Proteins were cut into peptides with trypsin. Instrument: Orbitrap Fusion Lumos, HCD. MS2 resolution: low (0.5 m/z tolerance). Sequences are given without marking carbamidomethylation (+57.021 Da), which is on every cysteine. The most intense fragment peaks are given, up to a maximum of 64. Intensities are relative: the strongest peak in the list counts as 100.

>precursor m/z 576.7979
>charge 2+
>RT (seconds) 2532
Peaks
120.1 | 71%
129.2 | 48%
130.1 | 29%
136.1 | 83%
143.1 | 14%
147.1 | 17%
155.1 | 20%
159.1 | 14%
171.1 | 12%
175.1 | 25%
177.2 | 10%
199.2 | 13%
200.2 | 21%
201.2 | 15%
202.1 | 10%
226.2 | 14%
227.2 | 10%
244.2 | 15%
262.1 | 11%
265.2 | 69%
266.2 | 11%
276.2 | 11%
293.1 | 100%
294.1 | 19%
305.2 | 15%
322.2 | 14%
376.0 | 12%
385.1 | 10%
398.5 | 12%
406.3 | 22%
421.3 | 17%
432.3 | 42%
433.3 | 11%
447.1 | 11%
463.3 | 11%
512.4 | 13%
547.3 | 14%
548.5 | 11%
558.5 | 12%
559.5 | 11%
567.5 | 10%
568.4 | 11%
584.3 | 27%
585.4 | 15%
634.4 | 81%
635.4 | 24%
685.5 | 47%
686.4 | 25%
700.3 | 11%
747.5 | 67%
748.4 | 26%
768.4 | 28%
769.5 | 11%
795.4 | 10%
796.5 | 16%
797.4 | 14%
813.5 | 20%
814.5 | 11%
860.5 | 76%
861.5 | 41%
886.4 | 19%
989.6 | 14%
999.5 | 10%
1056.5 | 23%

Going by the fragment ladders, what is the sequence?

Neutral precursor mass: 1151.581 Da, from m/z 576.7979 at charge 2+.

Reading from the C-terminal end, the y series starts at water plus a proton (19.018):
y1 175.1: +156.1 = R
y 432.3: +257.2 = a gap that could be A + W, or C(+57.02) + P, or E + K/Q, or R + T
y 547.3: +115.0 = D
y 634.4: +87.1 = S
y 747.5: +113.1 = L/I
y 860.5: +113.0 = L/I
y 989.6: +129.1 = E
Final y -> MH+: 163.0 = Y

Reading the b ions from the N-terminus, with a proton (1.007) as the start:
b2 293.1: +292.1 = a gap that could be E + Y
b3 406.3: +113.2 = L/I

These steps get as far as YELLSD[257.2 Da]R, leaving the gaps open. Read L as L or I.

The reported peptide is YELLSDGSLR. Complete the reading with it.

257.2 = GSL (calculated 257.138)
Its calculated mass is 1151.582 Da, and the precursor gives 1151.581.

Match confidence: secure
Identified fragments: 175.1 y1, 265.2 a2, 293.1 b2, 406.3 b3, 432.3 y4, 433.3 y4 M+1, 547.3 y5, 634.4 y6, 635.4 y6 M+1, 747.5 y7, 748.4 y7 M+1, 860.5 y8, 861.5 y8 M+1, 989.6 y9